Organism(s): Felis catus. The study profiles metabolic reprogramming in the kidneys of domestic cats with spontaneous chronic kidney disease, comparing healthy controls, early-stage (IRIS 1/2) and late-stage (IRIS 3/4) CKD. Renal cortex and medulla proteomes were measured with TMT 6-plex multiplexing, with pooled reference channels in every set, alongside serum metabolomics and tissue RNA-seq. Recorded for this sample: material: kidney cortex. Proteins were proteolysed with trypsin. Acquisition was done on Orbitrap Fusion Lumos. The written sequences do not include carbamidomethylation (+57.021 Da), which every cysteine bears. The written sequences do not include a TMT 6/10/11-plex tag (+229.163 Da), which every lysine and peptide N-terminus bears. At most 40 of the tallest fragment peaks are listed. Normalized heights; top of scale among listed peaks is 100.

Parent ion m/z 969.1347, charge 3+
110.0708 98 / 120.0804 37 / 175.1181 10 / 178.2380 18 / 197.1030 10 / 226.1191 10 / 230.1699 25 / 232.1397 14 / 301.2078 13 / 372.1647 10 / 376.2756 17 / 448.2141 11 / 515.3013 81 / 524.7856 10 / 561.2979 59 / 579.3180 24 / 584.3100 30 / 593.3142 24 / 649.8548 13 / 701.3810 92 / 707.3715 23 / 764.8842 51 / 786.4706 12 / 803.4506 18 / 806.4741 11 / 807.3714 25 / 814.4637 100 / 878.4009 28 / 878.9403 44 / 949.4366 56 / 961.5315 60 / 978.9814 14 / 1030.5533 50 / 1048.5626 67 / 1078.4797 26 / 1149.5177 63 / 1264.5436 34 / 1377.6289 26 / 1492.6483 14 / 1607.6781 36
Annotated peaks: 110.0708 [Imm-H], 120.0804 [Imm-F], 175.1181 [y1], 230.1699 [cleaved tag], 232.1397 [y2], 301.2078 [b1], 372.1647 [int FSH], 448.2141 [y4], 515.3013 [b3], 561.2979 [y5], 584.3100 [b8-H2O(2+)], 593.3142 [b8(2+)], 649.8548 [b9(2+)], 701.3810 [b4], 707.3715 [b10(2+)], 764.8842 [b11(2+)], 786.4706 [a5], 807.3714 [y7], 814.4637 [b5], 878.4009 [y8], 878.9403 [b13(2+)], 949.4366 [y9], 961.5315 [b6], 978.9814 [b15(2+)], 1030.5533 [b7-H2O], 1048.5626 [b7], 1078.4797 [y10], 1149.5177 [y11], 1264.5436 [y12], 1377.6289 [y13], 1492.6483 [y14], 1607.6781 [y15]
Candidates: {"AVDWIFSHIDDLDAEAAMDISEGR": "99%"}
Molecular formula: C124[13C]4H194N31[15N]O43S; Calculated mass: 2904.3803 Da; Bonds covered: 20 of 23; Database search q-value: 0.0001; From protein: Triosephosphate isomerase (USP5, A0ABI7XRR2); Location: 765-788; Organism: Felis catus; Neutral mass: 2904.382 Da